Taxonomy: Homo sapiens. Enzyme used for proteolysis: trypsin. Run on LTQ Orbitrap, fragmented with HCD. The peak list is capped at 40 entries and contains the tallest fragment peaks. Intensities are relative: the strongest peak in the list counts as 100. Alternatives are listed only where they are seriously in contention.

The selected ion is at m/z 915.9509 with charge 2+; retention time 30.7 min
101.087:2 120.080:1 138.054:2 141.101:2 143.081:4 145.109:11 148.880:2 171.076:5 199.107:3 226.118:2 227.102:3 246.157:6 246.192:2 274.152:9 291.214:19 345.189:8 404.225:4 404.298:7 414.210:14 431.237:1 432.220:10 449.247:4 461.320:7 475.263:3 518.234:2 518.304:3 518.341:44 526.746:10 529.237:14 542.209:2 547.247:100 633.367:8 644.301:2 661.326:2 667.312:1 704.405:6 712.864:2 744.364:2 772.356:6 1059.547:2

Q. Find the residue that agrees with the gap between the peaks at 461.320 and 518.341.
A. Difference 57.021, in line with glycine (G) (residue mass 57.021).

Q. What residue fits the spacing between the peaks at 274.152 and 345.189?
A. Gap: 71.037 | Match: alanine (A) | Residue mass: 71.037

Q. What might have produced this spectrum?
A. (itraq4)-EASDPQPEEADGGLK(itraq4)
Match confidence: 99%

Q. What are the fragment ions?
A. b4 (547.25) | y4 (518.34) | y1 (291.21) | b4-H2O (529.24) | b3-H2O (414.21) | whole tag (145.11) | b3 (432.22) | b1 (274.15) | b2 (345.19) | y5 (633.37) | y2 (404.30) | y3 (461.32) | y6 (704.41) | b6 (772.36) | a1 (246.16) | a3 (404.23) | int(PE) (227.10) | int(PE-CO) (199.11) | a6 (744.36) | y9 (1059.55) | b5 (644.30) | int(PQ) (226.12) | int(PEEAD) (542.21)

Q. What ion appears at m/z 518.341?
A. The peak at m/z 518.341 comes from y4, that is, the last 4 residues (GGLK), charge 1+.

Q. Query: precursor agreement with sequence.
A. A theoretical m/z of 915.9516 puts the error at -0.8 ppm.

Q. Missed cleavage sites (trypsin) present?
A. Count: 0.

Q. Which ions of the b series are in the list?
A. b1, b2, b3, b4, b5 and b6.